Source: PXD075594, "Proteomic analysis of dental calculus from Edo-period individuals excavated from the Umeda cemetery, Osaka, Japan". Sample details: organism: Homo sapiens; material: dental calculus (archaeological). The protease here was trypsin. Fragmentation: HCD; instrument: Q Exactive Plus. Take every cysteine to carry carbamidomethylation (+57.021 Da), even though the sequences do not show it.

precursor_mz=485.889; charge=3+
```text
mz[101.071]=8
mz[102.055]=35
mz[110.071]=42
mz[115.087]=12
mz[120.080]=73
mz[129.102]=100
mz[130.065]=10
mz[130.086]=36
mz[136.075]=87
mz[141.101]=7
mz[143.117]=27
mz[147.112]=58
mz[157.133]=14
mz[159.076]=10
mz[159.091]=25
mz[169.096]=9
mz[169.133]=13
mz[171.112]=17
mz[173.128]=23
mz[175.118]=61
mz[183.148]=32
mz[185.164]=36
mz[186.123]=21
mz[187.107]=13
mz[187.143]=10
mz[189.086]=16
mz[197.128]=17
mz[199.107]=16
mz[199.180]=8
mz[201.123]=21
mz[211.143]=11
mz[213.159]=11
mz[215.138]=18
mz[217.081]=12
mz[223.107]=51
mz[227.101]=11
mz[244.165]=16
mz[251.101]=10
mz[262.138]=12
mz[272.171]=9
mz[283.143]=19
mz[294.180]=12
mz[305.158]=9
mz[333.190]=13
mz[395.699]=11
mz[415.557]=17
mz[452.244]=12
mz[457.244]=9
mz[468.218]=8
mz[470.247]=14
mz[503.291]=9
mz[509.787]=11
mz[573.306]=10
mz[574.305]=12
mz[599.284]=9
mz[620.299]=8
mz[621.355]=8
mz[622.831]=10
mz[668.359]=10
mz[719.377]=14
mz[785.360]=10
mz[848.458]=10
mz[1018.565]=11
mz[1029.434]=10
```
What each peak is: y1 +K (147.112) | y2 +W (333.190) | y3 +H (470.247) | y4 +E (599.284) | y5 +W (785.360) | y7 +DE (1029.434) | b2 +PL (211.143) | y1-H2O (129.102) | y1-NH3 (130.086) | a2 (183.148) | immonium E (102.055) | immonium H (110.071) | immonium W (159.091)
Top candidate: PLSEDEWEHWK
Confidence: 0.99
Monoisotopic mass: 1454.6466 Da | Backbone bonds with an ion: 7 of 10 | Observed mass: 1454.645 Da | Termini: one end was not made by the enzyme | Order not fixed by the main ion series: P1-L2, S3-E4, D5-E6